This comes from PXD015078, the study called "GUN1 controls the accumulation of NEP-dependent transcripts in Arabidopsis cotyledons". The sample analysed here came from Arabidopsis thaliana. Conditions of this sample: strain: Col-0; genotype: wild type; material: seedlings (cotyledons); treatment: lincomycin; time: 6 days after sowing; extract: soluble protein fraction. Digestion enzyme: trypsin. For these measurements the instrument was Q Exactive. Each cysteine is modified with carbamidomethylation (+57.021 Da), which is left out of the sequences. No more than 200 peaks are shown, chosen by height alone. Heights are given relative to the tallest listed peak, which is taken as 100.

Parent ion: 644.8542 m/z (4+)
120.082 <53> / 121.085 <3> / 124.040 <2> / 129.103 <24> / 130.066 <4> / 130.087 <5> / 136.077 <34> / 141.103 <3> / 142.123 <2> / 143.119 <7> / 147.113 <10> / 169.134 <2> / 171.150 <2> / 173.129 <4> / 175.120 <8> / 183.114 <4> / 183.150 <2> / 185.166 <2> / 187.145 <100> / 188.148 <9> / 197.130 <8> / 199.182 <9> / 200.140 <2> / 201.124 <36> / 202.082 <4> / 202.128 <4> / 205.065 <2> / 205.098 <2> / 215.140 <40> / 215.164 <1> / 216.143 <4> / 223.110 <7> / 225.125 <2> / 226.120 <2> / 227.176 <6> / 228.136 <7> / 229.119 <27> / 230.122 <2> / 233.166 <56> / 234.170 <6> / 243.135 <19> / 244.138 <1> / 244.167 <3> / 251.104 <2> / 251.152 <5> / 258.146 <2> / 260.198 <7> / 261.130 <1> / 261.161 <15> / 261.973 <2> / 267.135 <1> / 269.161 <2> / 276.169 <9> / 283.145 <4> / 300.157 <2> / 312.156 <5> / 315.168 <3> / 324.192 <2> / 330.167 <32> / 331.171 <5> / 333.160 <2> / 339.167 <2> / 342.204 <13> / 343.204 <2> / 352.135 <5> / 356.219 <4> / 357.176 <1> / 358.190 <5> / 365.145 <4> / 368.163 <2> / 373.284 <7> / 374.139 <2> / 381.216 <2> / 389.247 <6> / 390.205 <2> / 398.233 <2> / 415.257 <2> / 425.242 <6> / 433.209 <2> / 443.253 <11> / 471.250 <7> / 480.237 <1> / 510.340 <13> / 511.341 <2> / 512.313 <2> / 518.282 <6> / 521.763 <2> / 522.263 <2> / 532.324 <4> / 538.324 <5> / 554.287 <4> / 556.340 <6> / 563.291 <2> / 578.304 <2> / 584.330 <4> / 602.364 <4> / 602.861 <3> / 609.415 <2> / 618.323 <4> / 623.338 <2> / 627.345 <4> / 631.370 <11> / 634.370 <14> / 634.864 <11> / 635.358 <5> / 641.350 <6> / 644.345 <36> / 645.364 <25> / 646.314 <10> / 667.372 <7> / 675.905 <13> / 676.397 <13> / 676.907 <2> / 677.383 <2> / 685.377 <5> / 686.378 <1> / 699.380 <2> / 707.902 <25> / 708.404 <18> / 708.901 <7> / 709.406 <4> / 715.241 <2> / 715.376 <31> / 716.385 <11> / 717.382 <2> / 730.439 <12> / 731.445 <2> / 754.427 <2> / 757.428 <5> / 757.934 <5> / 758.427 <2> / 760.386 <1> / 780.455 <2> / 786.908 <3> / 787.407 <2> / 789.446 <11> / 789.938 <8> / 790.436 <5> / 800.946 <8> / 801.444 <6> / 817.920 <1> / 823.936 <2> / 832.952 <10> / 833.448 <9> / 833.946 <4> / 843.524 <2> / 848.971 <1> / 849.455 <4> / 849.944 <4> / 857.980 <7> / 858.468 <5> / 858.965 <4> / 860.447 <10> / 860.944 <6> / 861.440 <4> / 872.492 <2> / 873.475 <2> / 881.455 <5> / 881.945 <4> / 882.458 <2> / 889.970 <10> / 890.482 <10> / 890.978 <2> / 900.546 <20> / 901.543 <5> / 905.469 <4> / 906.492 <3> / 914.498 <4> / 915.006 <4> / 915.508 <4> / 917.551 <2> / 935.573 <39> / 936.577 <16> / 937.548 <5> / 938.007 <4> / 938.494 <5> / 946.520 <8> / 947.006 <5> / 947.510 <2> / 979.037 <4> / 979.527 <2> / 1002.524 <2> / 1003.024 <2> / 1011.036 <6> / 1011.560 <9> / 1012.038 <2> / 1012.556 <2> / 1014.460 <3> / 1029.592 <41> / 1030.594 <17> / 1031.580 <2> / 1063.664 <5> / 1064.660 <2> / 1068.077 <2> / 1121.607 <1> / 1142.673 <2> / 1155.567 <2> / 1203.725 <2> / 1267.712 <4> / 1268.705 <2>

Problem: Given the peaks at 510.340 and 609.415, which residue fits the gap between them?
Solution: Delta = 99.075; match: valine (V) (residue mass 99.068).

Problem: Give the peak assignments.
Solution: 120.08 Imm-F, 121.09 Imm-F iso1, 129.10 y1-H2O, 130.09 y1-NH3, 136.08 Imm-Y, 147.11 y1, 187.15 y3^2, 197.13 b2-H2O, 199.18 internal LL-CO, 200.14 internal LN-CO, 201.12 internal LD-CO, 202.08 internal NS, 202.13 internal LD-CO iso1, 205.07 internal GM[Oxidation], 205.10 internal FG, 215.14 b2, 216.14 b2 iso1, 223.11 internal SY-CO, 225.13 internal LE-H2O, 227.18 internal LL, 228.14 internal LN, 229.12 internal LD, 230.12 internal LD iso1, 243.14 internal LE, 244.14 internal LE iso1, 251.10 internal SY, 251.15 internal HL, 260.20 y2, 312.16 b3-H2O, 315.17 internal LNS, 330.17 b3, 331.17 b3 iso1, 333.16 internal GM[Oxidation]K, 339.17 internal ELN-H2O, 342.20 internal LDL, 343.20 internal LDL iso1, 352.14 internal FGM[Oxidation], 356.22 internal LLE, 357.18 internal ELN, 365.15 internal NSY, 368.16 internal YFG, 373.28 y3, 415.26 a4, 425.24 b4-H2O, 443.25 b4, 471.25 internal DLLE, 510.34 y4, 511.34 y4 iso1, 538.32 b5-H2O, 556.34 b5, 602.36 y11-CH4SO^2, 602.86 y11-CH4SO^2 iso1, 609.42 y5, 634.37 y11^2, 667.37 b6-H2O, 675.91 y12-CH4SO^2, 685.38 b6, 686.38 b6 iso1, 699.38 y12-NH3^2, 707.90 y12^2, 708.40 y12^2 iso1, 708.90 y12^2 iso2, 709.41 y12^2 iso3, 780.46 b7-H2O, 789.45 y13^2, 800.95 y14-CH4SO^2, 801.44 y14-CH4SO^2 iso1, 823.94 y14-H2O^2, 832.95 y14^2, 833.45 y14^2 iso1, 833.95 y14^2 iso2, 881.46 y15-NH3^2, 889.97 y15^2, 917.55 y8-H2O, 935.57 y8, 936.58 y8 iso1, 938.01 y16-NH3^2, 946.52 y16^2, 979.04 y17-CH4SO^2, 1002.52 y17-NH3^2, 1003.02 y17-NH3^2 iso1, 1011.04 y17^2, 1063.66 y9, 1064.66 y9 iso1, 1203.73 y11-CH4SO, 1267.71 y11, 1268.71 y11 iso1

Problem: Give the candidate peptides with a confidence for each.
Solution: TLDLLELNSYFGM[Oxidation]KPTQVHLLK
Assignment confidence: 99%

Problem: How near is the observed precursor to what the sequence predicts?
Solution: We calculate m/z 644.8503, so the error is +6.1 ppm.

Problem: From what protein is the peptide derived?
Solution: UDP-sugar pyrophosphorylase (USP, Q9C5I1), residues 202 to 223 (not unique: other genes encoding it, 3).

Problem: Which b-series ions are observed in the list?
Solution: b2, b3, b4, b5 and b6.

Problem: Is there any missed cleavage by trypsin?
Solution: Zero missed sites.